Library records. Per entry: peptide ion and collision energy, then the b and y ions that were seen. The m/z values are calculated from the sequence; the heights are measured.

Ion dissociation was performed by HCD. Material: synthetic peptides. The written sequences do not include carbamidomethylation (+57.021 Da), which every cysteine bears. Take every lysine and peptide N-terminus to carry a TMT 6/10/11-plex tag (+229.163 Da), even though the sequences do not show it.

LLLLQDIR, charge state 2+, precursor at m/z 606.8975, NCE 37
pico m/z 175.119, int. 0.39 "y1"
pico m/z 288.203, int. 1.00 "y2"
pico m/z 343.254, int. 0.31 "b1"
pico m/z 403.230, int. 0.03 "y3"
pico m/z 456.338, int. 0.30 "b2"
pico m/z 531.289, int. 0.04 "y4"
pico m/z 569.422, int. 0.45 "b3"
pico m/z 644.373, int. 0.09 "y5"
pico m/z 682.506, int. 0.26 "b4"
pico m/z 757.457, int. 0.14 "y6"
pico m/z 810.565, int. 0.10 "b5"
pico m/z 870.541, int. 0.27 "y7"
pico m/z 925.592, int. 0.75 "b6"
pico m/z 1038.676, int. 0.07 "b7"

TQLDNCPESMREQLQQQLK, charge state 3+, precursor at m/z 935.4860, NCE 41
pico m/z 331.218, int. 0.65 "b1"
pico m/z 376.276, int. 1.00 "y1"
pico m/z 459.276, int. 0.81 "b2"
pico m/z 489.360, int. 0.51 "y2"
pico m/z 572.361, int. 0.25 "b3"
pico m/z 617.418, int. 0.30 "y3"
pico m/z 687.387, int. 0.89 "b4"
pico m/z 745.477, int. 0.21 "y4"
pico m/z 801.430, int. 0.39 "b5"
pico m/z 809.451, int. 0.12 "y11++"
pico m/z 873.536, int. 0.11 "y5"
pico m/z 922.499, int. 0.09 "y13++"
pico m/z 961.461, int. 0.28 "b6"
pico m/z 1187.556, int. 0.08 "b8"
pico m/z 1237.620, int. 0.07 "y18++"

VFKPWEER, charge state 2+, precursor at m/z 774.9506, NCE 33
pico m/z 175.119, int. 0.76 "y1"
pico m/z 304.162, int. 1.00 "y2"
pico m/z 329.239, int. 0.51 "b1"
pico m/z 433.204, int. 0.04 "y3"
pico m/z 476.307, int. 0.18 "b2"
pico m/z 537.301, int. 0.06 "y6++"
pico m/z 558.852, int. 0.08 "b5++"
pico m/z 610.835, int. 0.18 "y7++"
pico m/z 623.373, int. 0.22 "b6++"
pico m/z 687.895, int. 0.21 "b7++"
pico m/z 716.336, int. 0.53 "y5"
pico m/z 833.565, int. 0.40 "b3"
pico m/z 1073.594, int. 0.10 "y6"
pico m/z 1116.697, int. 0.03 "b5"
pico m/z 1220.662, int. 0.32 "y7"
pico m/z 1245.740, int. 0.24 "b6"
pico m/z 1374.782, int. 0.18 "b7"

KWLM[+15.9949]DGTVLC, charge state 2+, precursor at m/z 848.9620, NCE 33
pico m/z 179.048, int. 0.59 "y1"
pico m/z 292.133, int. 0.48 "y2"
pico m/z 391.201, int. 0.03 "y3"
pico m/z 574.831, int. 0.60 "b5++"
pico m/z 587.428, int. 0.15 "b1"
pico m/z 603.341, int. 0.14 "b6++"
pico m/z 653.865, int. 1.00 "b7++"
pico m/z 703.399, int. 0.85 "b8++"
pico m/z 759.941, int. 0.38 "b9++"
pico m/z 773.507, int. 0.07 "b2"
pico m/z 886.591, int. 0.07 "b3"
pico m/z 1033.627, int. 0.02 "b4"
pico m/z 1148.654, int. 0.04 "b5"
pico m/z 1205.675, int. 0.02 "b6"
pico m/z 1306.723, int. 0.05 "b7"
pico m/z 1405.791, int. 0.04 "b8"
pico m/z 1518.875, int. 0.01 "b9"

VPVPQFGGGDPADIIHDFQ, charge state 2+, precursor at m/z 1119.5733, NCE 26
pico m/z 147.076, int. 0.02 "y1"
pico m/z 329.239, int. 1.00 "b1"
pico m/z 426.291, int. 0.02 "b2"
pico m/z 525.360, int. 0.66 "b3"
pico m/z 546.231, int. 0.65 "y4"
pico m/z 659.315, int. 0.21 "y5"
pico m/z 750.471, int. 0.08 "b5"
pico m/z 772.399, int. 0.16 "y6"
pico m/z 857.397, int. 0.15 "y16++"
pico m/z 887.426, int. 0.04 "y7"
pico m/z 897.540, int. 0.07 "b6"
pico m/z 915.491, int. 0.25 "b16++"
pico m/z 954.561, int. 0.03 "b7"
pico m/z 955.458, int. 0.13 "y18++"
pico m/z 973.004, int. 0.50 "b17++"
pico m/z 1011.582, int. 0.02 "b8"
pico m/z 1046.539, int. 0.37 "b18++"
pico m/z 1055.516, int. 0.63 "y9"
pico m/z 1068.604, int. 0.02 "b9"
pico m/z 1170.543, int. 0.02 "y10"
pico m/z 1183.631, int. 0.65 "b10"
pico m/z 1227.564, int. 0.01 "y11"
pico m/z 1284.585, int. 0.02 "y12"
pico m/z 1341.607, int. 0.04 "y13"
pico m/z 1351.721, int. 0.03 "b12"
pico m/z 1466.748, int. 0.11 "b13"
pico m/z 1488.675, int. 0.03 "y14"
pico m/z 1579.832, int. 0.08 "b14"
pico m/z 1616.734, int. 0.01 "y15"
pico m/z 1692.916, int. 0.12 "b15"
pico m/z 1713.787, int. 0.07 "y16"
pico m/z 1909.908, int. 0.06 "y18"

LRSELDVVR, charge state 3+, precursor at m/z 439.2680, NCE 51
pico m/z 175.119, int. 1.00 "y1"
pico m/z 250.181, int. 0.17 "b2++"
pico m/z 274.187, int. 0.14 "y2"
pico m/z 293.697, int. 0.04 "b3++"
pico m/z 343.254, int. 0.26 "b1"
pico m/z 358.219, int. 0.30 "b4++"
pico m/z 373.256, int. 0.35 "y3"
pico m/z 414.761, int. 0.03 "b5++"
pico m/z 472.274, int. 0.13 "b6++"
pico m/z 487.275, int. 0.02 "y8++"
pico m/z 488.283, int. 0.13 "y4"
pico m/z 499.355, int. 0.03 "b2"
pico m/z 601.367, int. 0.04 "y5"
pico m/z 715.430, int. 0.07 "b4"
pico m/z 730.409, int. 0.02 "y6"
pico m/z 817.441, int. 0.05 "y7"
pico m/z 828.514, int. 0.02 "b5"
pico m/z 943.541, int. 0.03 "b6"

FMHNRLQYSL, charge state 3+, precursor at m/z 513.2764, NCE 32
pico m/z 110.071, int. 0.08 "H immonium"
pico m/z 132.102, int. 0.17 "y1"
pico m/z 219.134, int. 0.19 "y2"
pico m/z 323.173, int. 0.04 "b3++"
pico m/z 382.197, int. 0.02 "y3"
pico m/z 458.245, int. 0.15 "b5++"
pico m/z 508.279, int. 0.13 "b2"
pico m/z 514.787, int. 0.10 "b6++"
pico m/z 578.816, int. 1.00 "b7++"
pico m/z 645.338, int. 0.01 "b3"
pico m/z 660.348, int. 0.35 "b8++"
pico m/z 703.864, int. 0.25 "b9++"
pico m/z 779.441, int. 0.01 "y6"
pico m/z 893.484, int. 0.04 "y7"
pico m/z 1156.625, int. 0.01 "b7"

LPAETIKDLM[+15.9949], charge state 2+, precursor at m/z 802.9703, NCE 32
pico m/z 166.053, int. 0.01 "y1"
pico m/z 343.254, int. 1.00 "b1"
pico m/z 440.307, int. 0.02 "b2"
pico m/z 511.344, int. 0.04 "b3"
pico m/z 606.392, int. 0.10 "b7++"
pico m/z 631.847, int. 0.08 "y9++"
pico m/z 640.387, int. 0.08 "b4"
pico m/z 663.905, int. 0.64 "b8++"
pico m/z 720.447, int. 0.20 "b9++"
pico m/z 741.434, int. 0.04 "b5"
pico m/z 751.422, int. 0.06 "y4"
pico m/z 854.518, int. 0.05 "b6"
pico m/z 864.506, int. 0.03 "y5"
pico m/z 965.554, int. 0.04 "y6"
pico m/z 1094.596, int. 0.03 "y7"
pico m/z 1165.634, int. 0.02 "y8"
pico m/z 1262.686, int. 0.41 "y9"

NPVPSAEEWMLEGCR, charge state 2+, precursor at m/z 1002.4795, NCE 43
pico m/z 175.119, int. 0.18 "y1"
pico m/z 335.150, int. 0.03 "y2"
pico m/z 344.213, int. 1.00 "b1"
pico m/z 392.171, int. 0.27 "y3"
pico m/z 441.266, int. 0.39 "b2"
pico m/z 521.214, int. 0.04 "y4"
pico m/z 540.334, int. 0.20 "b3"
pico m/z 634.298, int. 0.04 "y5"
pico m/z 724.419, int. 0.01 "b5"
pico m/z 765.338, int. 0.03 "y6"
pico m/z 795.456, int. 0.01 "b6"
pico m/z 924.499, int. 0.01 "b7"
pico m/z 951.418, int. 0.05 "y7"
pico m/z 1053.541, int. 0.04 "b8"
pico m/z 1080.460, int. 0.02 "y8"
pico m/z 1464.625, int. 0.03 "y12"